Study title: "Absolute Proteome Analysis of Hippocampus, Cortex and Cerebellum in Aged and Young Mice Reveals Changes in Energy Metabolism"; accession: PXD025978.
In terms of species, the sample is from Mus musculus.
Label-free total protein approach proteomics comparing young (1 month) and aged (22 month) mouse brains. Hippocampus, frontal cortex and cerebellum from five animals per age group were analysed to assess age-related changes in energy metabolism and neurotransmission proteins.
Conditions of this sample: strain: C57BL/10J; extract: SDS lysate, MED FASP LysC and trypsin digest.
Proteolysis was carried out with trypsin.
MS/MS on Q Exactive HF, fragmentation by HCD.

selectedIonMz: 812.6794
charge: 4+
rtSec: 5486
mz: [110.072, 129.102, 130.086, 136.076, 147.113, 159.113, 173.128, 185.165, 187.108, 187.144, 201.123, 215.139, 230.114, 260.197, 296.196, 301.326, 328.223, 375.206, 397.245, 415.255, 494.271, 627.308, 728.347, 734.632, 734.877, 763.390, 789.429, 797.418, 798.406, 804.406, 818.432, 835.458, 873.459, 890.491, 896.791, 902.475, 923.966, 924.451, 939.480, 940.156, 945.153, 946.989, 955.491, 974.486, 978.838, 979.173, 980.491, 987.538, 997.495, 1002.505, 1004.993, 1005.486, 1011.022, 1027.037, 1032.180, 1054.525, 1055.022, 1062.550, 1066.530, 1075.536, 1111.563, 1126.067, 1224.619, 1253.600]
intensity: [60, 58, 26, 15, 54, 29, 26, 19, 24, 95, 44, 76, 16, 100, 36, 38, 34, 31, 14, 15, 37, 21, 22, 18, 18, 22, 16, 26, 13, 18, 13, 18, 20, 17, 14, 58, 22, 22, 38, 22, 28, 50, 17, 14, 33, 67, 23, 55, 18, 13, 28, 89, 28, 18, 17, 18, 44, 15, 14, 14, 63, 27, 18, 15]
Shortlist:
1) LSLTQSDISHIGSMRVEGIVHPTTAEIDLK (0.90)
PTMs: none
Theoretical neutral mass: 3246.6918 Da
Explained intensity: 42%
Order not shown by the fragments: L1-S2, D7-I8, S9-I11, G12-V20, T24-D28
Interpreted peaks: 110.072: imm H | 129.102: y1-H2O | 130.086: y1-NH3 | 147.113: y1 | 173.128: a2 | 201.123: b2 | 260.197: y2 | 296.196: b3-H2O | 397.245: b4-H2O | 415.255: b4 | 494.271: y9²⁺ | 728.347: b7-NH3 | 789.429: y7 | 797.418: y22³⁺ | 873.459: y24³⁺ | 890.491: y8 | 902.475: y25³⁺ | 945.153: y26³⁺ | 978.838: y27³⁺ | 979.173: y27³⁺ 13C | 987.538: y9 | 1027.037: y19²⁺ | 1062.550: b20²⁺